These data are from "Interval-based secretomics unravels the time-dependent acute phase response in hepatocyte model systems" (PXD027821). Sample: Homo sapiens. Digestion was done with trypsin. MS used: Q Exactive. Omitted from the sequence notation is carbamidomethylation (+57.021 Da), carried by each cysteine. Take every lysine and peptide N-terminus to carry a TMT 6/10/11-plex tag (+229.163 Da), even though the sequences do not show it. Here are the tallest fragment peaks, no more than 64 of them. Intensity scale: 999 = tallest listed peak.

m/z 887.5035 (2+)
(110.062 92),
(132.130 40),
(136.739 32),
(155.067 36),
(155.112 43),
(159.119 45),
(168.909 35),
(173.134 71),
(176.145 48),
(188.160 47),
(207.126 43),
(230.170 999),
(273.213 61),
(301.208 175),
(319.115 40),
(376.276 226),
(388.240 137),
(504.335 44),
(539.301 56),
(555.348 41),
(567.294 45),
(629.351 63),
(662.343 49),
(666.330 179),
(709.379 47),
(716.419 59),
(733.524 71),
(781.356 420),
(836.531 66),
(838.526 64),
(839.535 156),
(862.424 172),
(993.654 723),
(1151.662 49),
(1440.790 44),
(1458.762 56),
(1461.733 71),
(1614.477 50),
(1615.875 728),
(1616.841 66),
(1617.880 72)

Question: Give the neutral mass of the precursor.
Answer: Multiplying (m/z − 1.00728) by 2 gives a neutral mass of 1772.992 Da.

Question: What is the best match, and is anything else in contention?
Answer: ASYDDPYKK, 0.99

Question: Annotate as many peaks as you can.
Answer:
m/z 230.170: whole tag
m/z 993.654: y4
m/z 781.356: b5
m/z 376.276: y1
m/z 666.330: b4
m/z 301.208: b1
m/z 388.240: b2
m/z 273.213: a1